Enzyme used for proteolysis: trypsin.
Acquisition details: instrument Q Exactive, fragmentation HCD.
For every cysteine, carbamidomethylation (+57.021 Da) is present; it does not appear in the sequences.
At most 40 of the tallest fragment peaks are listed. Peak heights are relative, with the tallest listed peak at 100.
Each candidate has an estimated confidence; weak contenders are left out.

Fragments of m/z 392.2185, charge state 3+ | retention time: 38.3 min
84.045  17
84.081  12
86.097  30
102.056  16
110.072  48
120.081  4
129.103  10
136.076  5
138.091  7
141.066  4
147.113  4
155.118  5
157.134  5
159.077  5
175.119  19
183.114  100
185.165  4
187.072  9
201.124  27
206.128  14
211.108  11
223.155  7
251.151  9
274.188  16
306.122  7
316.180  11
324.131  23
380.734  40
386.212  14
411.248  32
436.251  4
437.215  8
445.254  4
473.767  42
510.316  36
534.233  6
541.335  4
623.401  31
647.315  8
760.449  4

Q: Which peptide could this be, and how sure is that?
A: EVGEHLVHVR, probability 99%

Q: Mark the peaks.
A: 84.045 is imm E-18, 86.097 is imm L/I, 102.056 is a1, 110.072 is imm H, 159.077 is internal GE-28, 175.119 is y1, 187.072 is internal GE, 201.124 is a2, 206.128 is y3(2+), 211.108 is b2-18, 223.155 is internal HL-28, 251.151 is internal HL, 274.188 is y2, 306.122 is internal GEH-18, 316.180 is y8(3+), 324.131 is internal GEH, 380.734 is y6(2+), 386.212 is prec-18(3+), 411.248 is y3, 436.251 is y7-18(2+), 437.215 is internal GEHL, 445.254 is y7(2+), 473.767 is y8(2+), 510.316 is y4, 534.233 is b5-18, 623.401 is y5, 647.315 is b6-18